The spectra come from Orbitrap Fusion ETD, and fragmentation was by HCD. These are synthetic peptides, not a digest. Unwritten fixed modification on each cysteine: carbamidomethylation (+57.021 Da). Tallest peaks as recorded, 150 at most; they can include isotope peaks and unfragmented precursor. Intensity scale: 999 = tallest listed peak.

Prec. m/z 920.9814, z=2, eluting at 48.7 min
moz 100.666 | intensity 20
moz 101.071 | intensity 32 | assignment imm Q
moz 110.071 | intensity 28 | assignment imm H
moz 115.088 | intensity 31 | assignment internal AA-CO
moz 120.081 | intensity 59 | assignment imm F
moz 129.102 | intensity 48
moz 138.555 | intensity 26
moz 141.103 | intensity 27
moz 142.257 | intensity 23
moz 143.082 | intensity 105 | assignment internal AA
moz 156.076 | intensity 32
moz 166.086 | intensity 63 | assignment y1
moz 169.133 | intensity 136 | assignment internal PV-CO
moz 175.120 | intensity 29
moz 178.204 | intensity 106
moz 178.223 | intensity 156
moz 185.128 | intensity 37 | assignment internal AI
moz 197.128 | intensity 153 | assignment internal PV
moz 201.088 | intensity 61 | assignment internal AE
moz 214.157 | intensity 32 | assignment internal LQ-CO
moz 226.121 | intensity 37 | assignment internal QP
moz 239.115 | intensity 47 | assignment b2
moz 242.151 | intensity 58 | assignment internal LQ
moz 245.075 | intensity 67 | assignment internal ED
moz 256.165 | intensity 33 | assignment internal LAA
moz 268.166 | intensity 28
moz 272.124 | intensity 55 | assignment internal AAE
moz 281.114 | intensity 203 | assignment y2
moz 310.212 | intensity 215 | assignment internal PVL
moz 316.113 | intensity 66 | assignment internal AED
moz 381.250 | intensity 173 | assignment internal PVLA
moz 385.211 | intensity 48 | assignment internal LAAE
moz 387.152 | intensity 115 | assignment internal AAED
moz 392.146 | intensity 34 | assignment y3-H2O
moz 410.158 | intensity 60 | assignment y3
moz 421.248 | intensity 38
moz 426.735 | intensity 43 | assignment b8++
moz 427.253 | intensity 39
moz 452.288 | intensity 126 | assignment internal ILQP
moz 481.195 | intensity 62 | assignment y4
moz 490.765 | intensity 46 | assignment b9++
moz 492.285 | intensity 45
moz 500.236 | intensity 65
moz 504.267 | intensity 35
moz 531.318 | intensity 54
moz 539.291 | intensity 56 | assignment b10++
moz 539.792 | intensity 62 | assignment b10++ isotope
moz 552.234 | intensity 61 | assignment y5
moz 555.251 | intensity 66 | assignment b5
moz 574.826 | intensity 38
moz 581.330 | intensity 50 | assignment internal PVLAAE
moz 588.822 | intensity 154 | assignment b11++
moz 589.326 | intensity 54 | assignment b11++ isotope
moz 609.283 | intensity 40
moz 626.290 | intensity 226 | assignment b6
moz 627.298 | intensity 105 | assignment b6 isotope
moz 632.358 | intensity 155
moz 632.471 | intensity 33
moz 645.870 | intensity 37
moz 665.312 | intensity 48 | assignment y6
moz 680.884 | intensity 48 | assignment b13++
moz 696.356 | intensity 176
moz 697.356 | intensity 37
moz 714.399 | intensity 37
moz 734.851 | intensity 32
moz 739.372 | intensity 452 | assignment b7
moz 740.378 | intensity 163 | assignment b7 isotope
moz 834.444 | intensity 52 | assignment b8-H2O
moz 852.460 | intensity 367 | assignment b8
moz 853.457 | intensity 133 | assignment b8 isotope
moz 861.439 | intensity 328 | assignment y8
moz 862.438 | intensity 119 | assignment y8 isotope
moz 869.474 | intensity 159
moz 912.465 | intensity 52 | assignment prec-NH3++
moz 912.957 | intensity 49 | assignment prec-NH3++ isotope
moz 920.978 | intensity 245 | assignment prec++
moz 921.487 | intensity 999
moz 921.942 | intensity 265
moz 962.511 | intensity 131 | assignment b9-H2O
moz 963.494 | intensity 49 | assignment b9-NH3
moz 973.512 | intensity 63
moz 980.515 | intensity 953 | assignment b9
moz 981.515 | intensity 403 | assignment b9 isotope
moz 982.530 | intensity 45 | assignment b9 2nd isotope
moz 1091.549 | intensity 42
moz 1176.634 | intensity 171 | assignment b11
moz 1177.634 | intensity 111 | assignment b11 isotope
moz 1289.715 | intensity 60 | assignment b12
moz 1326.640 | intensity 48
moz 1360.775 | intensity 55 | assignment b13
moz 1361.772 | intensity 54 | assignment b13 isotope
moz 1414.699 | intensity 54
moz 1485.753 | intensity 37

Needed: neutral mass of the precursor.
Take the m/z, subtract 1.00728, multiply what remains by 2, and you get 1839.948 Da.

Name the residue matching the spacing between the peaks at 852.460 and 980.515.
It works out to 128.055, which fits glutamine (Q) (residue mass 128.059).

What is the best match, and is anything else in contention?
THTSQAILQPVLAAEDF
Chance of being right: 0.99

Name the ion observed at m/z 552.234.
For m/z 552.234, the assignment is y5: the last 5 residues (AAEDF), charge 1+.

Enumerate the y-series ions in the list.
y1, y2, y3, y4, y5, y6 and y8.